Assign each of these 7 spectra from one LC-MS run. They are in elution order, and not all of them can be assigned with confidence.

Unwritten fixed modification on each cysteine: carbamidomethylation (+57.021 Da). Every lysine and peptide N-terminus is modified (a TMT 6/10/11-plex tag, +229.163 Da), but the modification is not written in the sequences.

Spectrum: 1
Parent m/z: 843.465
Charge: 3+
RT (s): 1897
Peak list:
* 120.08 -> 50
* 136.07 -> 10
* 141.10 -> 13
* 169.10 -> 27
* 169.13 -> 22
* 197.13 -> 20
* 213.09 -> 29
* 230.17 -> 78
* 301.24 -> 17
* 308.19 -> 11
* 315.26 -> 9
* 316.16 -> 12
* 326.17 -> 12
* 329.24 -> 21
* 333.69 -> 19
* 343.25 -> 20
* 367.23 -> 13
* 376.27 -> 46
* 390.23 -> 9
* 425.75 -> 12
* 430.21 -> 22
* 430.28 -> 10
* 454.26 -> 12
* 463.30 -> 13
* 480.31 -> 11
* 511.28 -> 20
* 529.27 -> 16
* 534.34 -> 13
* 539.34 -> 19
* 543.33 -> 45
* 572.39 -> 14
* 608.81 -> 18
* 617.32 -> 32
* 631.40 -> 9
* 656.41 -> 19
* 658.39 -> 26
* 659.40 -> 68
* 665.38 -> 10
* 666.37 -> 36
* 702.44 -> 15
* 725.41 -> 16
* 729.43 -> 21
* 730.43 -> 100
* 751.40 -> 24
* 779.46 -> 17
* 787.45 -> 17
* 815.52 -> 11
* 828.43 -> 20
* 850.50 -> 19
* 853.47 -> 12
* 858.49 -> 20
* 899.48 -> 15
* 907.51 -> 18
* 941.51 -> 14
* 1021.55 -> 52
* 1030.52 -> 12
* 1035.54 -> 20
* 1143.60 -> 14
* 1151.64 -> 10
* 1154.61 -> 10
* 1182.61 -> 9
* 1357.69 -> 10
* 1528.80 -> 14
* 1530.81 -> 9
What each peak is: F immonium = 120.08, tag ion = 230.17, int(PAF) = 316.16, int(PDL) = 326.17, b4^2 = 333.69, b1 = 367.23, b5^2 = 390.23, b6^2 = 425.75, int(PAFN) = 430.21, b7^2 = 454.26, b2 = 480.31, b8^2 = 511.28, int(PAFNV) = 529.27, b10-17^2 = 608.81, b10^2 = 617.32, b4 = 666.37, b5 = 779.46, b6 = 850.50, b7 = 907.51, b8 = 1021.55
Candidate sequences:
1. HIADLAGNPDLVLPVPAFNVIN, probability 0.65

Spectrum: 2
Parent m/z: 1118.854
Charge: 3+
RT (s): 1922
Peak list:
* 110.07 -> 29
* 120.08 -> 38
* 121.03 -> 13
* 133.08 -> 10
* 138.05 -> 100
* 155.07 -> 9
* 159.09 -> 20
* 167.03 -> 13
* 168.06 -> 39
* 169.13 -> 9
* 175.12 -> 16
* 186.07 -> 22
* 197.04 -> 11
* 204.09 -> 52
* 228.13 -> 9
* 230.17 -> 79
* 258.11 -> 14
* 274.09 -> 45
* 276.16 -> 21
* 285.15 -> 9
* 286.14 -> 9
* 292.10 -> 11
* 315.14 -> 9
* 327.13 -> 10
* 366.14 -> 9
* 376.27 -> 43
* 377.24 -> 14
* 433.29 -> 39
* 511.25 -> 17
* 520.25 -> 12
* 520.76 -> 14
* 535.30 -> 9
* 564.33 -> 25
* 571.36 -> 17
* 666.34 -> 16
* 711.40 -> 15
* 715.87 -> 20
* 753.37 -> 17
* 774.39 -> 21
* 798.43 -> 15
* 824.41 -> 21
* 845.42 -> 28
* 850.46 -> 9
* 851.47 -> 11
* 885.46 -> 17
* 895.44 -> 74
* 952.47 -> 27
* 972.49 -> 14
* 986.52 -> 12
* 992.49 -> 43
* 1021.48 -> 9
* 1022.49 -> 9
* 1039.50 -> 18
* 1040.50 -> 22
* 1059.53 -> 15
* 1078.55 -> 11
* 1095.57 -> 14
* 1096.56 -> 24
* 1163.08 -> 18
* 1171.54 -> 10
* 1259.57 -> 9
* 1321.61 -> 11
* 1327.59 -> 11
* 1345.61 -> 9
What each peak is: F immonium = 120.08, tag ion = 230.17, y1 = 376.27, b1 = 377.24, y2 = 433.29, b3 = 535.30, y3 = 564.33, b4 = 666.34, y4 = 711.40, b5 = 753.37, y5 = 798.43, b6 = 824.41, y6 = 885.46, b7 = 952.47, y7 = 972.49, b8-18 = 1021.48, b8-18 isotope = 1022.49, b8 = 1039.50, b8 isotope = 1040.50, y8 = 1059.53
Candidate sequences:
1. FASMSAQSMSSVQESFVEMSSSSFMGK with an M+2 precursor, probability 0.99
Calculated mass: 3351.5537 Da
Share of listed intensity explained: 34%

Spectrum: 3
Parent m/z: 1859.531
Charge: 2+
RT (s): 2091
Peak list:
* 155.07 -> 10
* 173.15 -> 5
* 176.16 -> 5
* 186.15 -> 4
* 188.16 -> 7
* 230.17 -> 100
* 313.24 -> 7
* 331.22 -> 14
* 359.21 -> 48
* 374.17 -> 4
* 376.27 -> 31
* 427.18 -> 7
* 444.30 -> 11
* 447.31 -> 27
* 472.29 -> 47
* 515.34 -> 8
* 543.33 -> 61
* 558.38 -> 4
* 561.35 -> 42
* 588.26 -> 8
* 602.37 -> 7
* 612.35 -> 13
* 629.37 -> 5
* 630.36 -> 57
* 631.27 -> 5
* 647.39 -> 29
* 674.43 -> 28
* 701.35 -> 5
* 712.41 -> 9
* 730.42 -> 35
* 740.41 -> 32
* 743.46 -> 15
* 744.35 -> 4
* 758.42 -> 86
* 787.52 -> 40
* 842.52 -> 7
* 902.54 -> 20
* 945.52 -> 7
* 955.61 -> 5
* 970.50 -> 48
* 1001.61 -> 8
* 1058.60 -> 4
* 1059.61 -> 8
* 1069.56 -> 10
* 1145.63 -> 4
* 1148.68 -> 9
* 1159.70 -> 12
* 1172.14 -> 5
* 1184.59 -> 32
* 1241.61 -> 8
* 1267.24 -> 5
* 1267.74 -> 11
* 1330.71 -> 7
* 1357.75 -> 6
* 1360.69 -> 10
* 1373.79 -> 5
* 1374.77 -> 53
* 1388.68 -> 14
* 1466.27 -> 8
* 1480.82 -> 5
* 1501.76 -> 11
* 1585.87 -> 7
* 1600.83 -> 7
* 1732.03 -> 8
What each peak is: tag ion = 230.17, a1 = 331.22, b1 = 359.21, int(PEF) = 374.17, y1 = 376.27, int(PDVD) = 427.18, a2 = 444.30, y2 = 447.31, b2 = 472.29, a3 = 515.34, b3 = 543.33, int(SLK) = 558.38, y3 = 561.35, int(PEFVD) = 588.26, a4 = 602.37, b4-18 = 612.35, b4 = 630.36, int(PDVDGF) = 631.27, y4 = 674.43, int(PEFVDI) = 701.35, a5 = 730.42, b5-18 = 740.41, b5 = 758.42, y5 = 787.52, y6 = 902.54, b7 = 970.50, y7 = 1001.61, b8 = 1069.56, y8 = 1148.68, b19^2 = 1172.14, b9 = 1184.59, b10 = 1241.61, y20^2 = 1267.24, y20^2 isotope = 1267.74, y10-17 = 1357.75, a11 = 1360.69, y10 = 1374.77, b11 = 1388.68, b12 = 1501.76, b13 = 1600.83, y11 = 1732.03
Candidate sequences:
1. ELASQPDVDGFLVGGASLKPEFVDIINAK with an M+1 precursor, probability 0.99
Calculated mass: 3716.0645 Da
Share of listed intensity explained: 85%

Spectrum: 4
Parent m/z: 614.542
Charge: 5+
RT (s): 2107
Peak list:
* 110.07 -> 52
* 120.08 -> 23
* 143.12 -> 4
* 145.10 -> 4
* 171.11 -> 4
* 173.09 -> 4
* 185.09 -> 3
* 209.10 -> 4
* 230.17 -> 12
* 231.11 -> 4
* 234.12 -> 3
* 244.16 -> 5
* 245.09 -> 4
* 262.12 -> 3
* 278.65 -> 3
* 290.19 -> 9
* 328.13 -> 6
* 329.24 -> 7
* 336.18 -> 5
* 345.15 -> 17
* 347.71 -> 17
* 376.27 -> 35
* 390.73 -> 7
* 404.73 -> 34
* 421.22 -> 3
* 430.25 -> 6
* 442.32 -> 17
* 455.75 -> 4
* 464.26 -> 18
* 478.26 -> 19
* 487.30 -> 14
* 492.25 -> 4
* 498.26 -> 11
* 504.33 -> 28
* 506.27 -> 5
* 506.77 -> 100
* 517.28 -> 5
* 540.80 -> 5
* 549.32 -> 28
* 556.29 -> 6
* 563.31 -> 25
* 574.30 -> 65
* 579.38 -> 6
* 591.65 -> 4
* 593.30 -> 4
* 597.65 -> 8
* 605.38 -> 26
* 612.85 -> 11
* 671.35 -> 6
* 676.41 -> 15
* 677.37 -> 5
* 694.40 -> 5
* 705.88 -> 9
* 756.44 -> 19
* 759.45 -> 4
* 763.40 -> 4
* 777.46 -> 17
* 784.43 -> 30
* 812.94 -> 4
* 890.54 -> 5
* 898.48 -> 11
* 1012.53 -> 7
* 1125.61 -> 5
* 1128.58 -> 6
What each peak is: H immonium = 110.07, F immonium = 120.08, tag ion = 230.17, y2-17^2 = 244.16, b3^2 = 290.19, b1 = 329.24, y1 = 376.27, b2 = 442.32, y2-17 = 487.30, y2 = 504.33, b3 = 579.38, y3 = 605.38, y4 = 676.41, y5-18 = 759.45, y5 = 777.46, y6 = 890.54
Candidate sequences:
1. VIHENFGIVEGLMTTVHAITATQK with an M+1 precursor, probability 0.85
Calculated mass: 3066.6942 Da
Share of listed intensity explained: 32%

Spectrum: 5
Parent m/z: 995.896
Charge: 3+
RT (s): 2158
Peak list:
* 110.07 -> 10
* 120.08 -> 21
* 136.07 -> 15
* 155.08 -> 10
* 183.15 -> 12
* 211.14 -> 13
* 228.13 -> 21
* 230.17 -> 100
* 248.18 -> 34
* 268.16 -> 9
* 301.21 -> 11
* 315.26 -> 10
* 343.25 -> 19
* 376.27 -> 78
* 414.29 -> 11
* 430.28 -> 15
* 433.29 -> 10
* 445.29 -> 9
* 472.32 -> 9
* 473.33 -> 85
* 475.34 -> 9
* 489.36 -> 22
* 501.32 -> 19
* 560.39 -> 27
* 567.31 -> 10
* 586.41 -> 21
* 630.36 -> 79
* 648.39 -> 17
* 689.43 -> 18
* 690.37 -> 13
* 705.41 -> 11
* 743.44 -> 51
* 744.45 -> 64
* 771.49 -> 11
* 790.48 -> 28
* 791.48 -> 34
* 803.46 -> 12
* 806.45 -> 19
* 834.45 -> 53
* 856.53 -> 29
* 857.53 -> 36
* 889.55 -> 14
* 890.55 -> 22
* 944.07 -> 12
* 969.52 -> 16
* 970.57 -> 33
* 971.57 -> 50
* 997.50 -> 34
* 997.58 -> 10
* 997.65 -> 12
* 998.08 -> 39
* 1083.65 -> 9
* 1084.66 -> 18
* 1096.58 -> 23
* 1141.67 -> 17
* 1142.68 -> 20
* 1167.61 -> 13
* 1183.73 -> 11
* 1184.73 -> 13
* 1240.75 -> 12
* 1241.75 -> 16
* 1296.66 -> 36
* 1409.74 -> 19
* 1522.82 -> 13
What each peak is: int(GIG) = 228.13, tag ion = 230.17, int(LGP) = 268.16, b1 = 301.21, y1 = 376.27, b2 = 414.29, y2 = 489.36, y3 = 560.39, b4 = 630.36, y4 = 689.43, b5 = 743.44, y5 = 790.48, b6 = 856.53, y6 = 889.55, b7 = 970.57, b8 = 1083.65
Candidate sequences:
1. AITDIINIGIGGSDLGPLM[Oxidation]VTEALK, probability 0.85
2. AITDIINIGIGGSDLGP[Oxidation]LMVTEALK, probability 0.10
The site of the modification is ambiguous.
Calculated mass: 2984.6874 Da
Share of listed intensity explained: 35%

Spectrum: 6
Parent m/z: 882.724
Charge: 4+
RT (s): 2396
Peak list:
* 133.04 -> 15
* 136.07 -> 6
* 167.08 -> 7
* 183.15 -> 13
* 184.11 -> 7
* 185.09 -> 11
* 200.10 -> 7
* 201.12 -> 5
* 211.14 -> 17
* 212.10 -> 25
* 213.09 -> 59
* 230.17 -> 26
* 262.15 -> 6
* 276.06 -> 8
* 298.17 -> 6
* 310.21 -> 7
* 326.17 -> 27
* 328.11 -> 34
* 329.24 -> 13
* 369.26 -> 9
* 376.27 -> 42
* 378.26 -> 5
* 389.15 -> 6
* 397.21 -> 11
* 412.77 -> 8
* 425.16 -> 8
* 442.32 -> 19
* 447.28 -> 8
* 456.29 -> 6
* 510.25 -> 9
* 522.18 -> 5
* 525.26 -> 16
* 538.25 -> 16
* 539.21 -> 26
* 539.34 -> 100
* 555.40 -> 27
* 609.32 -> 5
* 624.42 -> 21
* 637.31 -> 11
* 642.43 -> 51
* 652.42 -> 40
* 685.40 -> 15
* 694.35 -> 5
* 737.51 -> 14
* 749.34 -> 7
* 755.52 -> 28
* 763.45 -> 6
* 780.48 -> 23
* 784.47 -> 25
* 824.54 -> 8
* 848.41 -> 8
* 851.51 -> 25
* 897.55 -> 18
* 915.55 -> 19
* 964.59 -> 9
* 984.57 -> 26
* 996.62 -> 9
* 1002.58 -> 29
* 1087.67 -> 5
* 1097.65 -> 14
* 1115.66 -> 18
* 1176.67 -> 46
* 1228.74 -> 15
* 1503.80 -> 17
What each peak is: C(cam) immonium = 133.04, Y immonium = 136.07, int(PL-28) = 183.15, int(PN-28) = 184.11, int(DP-28) = 185.09, int(AQ) = 200.10, int(LS) = 201.12, int(PL) = 211.14, int(PN) = 212.10, int(DP) = 213.09, tag ion = 230.17, int(CD) = 276.06, int(PLV) = 310.21, int(DPL) = 326.17, int(PDD) = 328.11, b1 = 329.24, y1 = 376.27, int(LCD) = 389.15, int(PDIA) = 397.21, int(PDDP) = 425.16, b2 = 442.32, int(PDIAQ) = 525.26, int(PDDPL) = 538.25, int(PNPDD) = 539.21, y2 = 539.34, b3 = 555.40, b4-18 = 624.42, int(PDDPLV) = 637.31, b4 = 642.43, y3 = 652.42, b5-18 = 737.51, b5 = 755.52, y4-17 = 763.45, y4 = 780.48, y5 = 851.51, b6 = 915.55, y6 = 964.59, b7-18 = 984.57, b7 = 1002.58, a8 = 1087.67, b8-18 = 1097.65, b8 = 1115.66, y8 = 1176.67, b9 = 1228.74, b11 = 1503.80
Candidate sequences:
1. VLLSICSLLCDPNPDDPLVPDIAQIYK with an M+1 precursor, probability 0.98
Calculated mass: 3525.8869 Da
Share of listed intensity explained: 85%

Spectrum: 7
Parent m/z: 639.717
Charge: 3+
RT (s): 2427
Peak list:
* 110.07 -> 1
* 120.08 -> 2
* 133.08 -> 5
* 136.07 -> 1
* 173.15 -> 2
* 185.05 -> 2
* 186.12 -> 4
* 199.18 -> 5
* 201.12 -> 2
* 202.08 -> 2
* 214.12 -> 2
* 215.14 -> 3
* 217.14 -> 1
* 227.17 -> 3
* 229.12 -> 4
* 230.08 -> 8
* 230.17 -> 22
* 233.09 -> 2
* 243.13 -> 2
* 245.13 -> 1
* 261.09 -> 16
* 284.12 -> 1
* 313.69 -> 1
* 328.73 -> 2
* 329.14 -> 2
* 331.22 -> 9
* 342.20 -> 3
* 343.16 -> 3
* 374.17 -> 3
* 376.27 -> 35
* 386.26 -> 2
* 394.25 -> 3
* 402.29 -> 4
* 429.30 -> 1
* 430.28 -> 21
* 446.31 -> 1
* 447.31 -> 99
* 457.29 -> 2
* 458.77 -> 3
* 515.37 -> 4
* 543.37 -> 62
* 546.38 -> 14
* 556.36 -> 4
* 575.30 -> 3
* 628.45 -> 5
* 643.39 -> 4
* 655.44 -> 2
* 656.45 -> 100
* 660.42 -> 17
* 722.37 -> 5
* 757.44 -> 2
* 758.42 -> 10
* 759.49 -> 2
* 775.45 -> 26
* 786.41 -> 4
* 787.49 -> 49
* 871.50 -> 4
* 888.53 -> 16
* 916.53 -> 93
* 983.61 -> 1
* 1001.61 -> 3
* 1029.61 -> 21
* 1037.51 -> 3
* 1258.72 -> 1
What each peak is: int(NV-28) = 186.12, int(LI-28) = 199.18, int(IN[Deamidated]-28) = 201.12, int(N[Deamidated]N-28) = 202.08, int(NV) = 214.12, int(EL-28) = 215.14, int(IM-28) = 217.14, int(LI) = 227.17, int(IN[Deamidated]) = 229.12, int(N[Deamidated]N) = 230.08, tag ion = 230.17, int(ME-28) = 233.09, int(EL) = 243.13, int(IM) = 245.13, int(ME) = 261.09, int(N[Deamidated]NV) = 329.14, b1 = 331.22, int(LIN[Deamidated]) = 342.20, int(IN[Deamidated]N) = 343.16, int(IME) = 374.17, y1 = 376.27, a2 = 402.29, y2-18 = 429.30, b2 = 430.28, y2 = 447.31, a3 = 515.37, b3 = 543.37, y3 = 546.38, a4 = 628.45, y4-17 = 643.39, b4 = 656.45, y4 = 660.42, y5-17 = 758.42, a5 = 759.49, y5 = 775.45, b5 = 787.49, y6-17 = 871.50, y6 = 888.53, b6 = 916.53, y7 = 1001.61, b7 = 1029.61
Candidate sequences:
1. TVLIMELIN[Deamidated]NVAK, probability 0.98
Calculated mass: 1916.1422 Da
Share of listed intensity explained: 93%

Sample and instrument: Protease: trypsin. Tandem mass spectra were obtained by HCD.